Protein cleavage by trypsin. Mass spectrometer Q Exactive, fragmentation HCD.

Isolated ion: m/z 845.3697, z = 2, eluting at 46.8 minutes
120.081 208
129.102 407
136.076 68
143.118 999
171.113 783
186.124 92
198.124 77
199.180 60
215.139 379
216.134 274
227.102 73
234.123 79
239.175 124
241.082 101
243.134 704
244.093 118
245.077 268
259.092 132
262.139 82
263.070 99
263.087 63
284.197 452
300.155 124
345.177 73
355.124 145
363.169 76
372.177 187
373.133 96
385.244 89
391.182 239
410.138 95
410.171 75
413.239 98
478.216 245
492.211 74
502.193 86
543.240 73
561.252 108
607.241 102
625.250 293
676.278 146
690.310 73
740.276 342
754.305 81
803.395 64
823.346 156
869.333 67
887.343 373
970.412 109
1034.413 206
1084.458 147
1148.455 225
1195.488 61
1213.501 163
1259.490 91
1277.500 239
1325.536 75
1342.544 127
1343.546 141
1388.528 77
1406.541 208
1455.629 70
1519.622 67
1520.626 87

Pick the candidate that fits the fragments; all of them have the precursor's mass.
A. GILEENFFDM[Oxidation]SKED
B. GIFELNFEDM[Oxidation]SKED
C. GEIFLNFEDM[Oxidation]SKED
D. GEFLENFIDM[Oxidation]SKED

A, i.e. GILEENFFDM[Oxidation]SKED. Matched b and y ions by option: 15 for A, 8 for B, 7 for C and 6 for D.

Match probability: 0.99
Peak assignments: {"y2": 263.09, "y3": 391.18, "y4": 478.22, "y5": 625.25, "y6": 740.28, "y7": 887.34, "y8": 1034.41, "y9": 1148.46, "y10": 1277.50, "y11": 1406.54, "y12": 1519.62, "b2": 171.11, "b3": 284.20, "b4": 413.24, "b7": 803.40, "y2-H2O": 245.08, "y5-CH4SO": 561.25, "y5-H2O": 607.24, "y6-CH4SO": 676.28, "y7-CH4SO": 823.35, "y7-H2O": 869.33, "y8-CH4SO": 970.41, "y9-CH4SO": 1084.46, "y10-CH4SO": 1213.50, "y10-H2O": 1259.49, "y11-CH4SO": 1342.54, "y11-H2O": 1388.53, "y12-CH4SO": 1455.63, "b10-NH3": 1195.49, "a2": 143.12, "a4": 385.24, "SK-H2O internal": 198.12, "LE-CO internal": 215.14, "SK internal": 216.13, "EE-H2O internal": 241.08, "LE internal": 243.13, "EN internal": 244.09, "EE internal": 259.09, "DM[Oxidation] internal": 263.07, "SKE internal": 345.18, "EEN-H2O internal": 355.12, "M[Oxidation]SK internal": 363.17, "LEE internal": 372.18, "EEN internal": 373.13, "FDM[Oxidation] internal": 410.14, "FFD internal": 410.17, "M[Oxidation]SKE internal": 492.21, "imm(F)": 120.08, "y11-CH4SO isotope": 1343.55, "y12 isotope": 1520.63}